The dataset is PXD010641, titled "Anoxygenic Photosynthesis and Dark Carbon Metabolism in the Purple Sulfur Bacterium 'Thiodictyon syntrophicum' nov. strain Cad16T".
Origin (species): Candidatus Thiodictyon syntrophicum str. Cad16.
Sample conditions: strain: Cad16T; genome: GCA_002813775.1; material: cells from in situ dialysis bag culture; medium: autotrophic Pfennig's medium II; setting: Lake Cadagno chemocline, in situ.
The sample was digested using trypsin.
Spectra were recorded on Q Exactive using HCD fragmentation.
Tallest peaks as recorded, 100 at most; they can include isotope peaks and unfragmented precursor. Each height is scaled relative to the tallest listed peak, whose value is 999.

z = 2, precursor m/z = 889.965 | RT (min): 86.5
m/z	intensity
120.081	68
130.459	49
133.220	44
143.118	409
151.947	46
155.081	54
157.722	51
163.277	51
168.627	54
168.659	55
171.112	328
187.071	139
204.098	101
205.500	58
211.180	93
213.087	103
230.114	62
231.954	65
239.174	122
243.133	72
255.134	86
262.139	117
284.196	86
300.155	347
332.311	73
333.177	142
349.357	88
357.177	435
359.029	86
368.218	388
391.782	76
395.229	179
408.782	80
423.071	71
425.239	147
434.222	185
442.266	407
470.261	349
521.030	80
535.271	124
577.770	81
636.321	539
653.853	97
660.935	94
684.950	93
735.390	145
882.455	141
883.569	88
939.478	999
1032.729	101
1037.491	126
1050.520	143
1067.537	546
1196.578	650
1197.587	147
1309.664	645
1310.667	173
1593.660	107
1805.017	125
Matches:
1. GIEGLLEQGFVTTTADK (99%)
Mods: none; Calculated monoisotopic mass: 1777.9098 Da; Taxon: Candidatus Thiodictyon; Precursor neutral mass: 1777.915 Da; Order not shown by the fragments: G1-I2, D16-K17
Identified fragments: 120.081 immonium F | 143.118 a2 | 171.112 b2 | 187.071 internal EG | 243.133 internal IE | 262.139 y2 | 284.196 internal GLL | 300.155 b3 | 333.177 y3 | 357.177 b4 | 434.222 y4 | 442.266 a5 | 470.261 b5 | 535.271 y5 | 636.321 y6 | 735.390 y7 | 882.455 y8 | 939.478 y9 | 1067.537 y10 | 1196.578 y11 | 1197.587 y11 iso1 | 1309.664 y12 | 1310.667 y12 iso1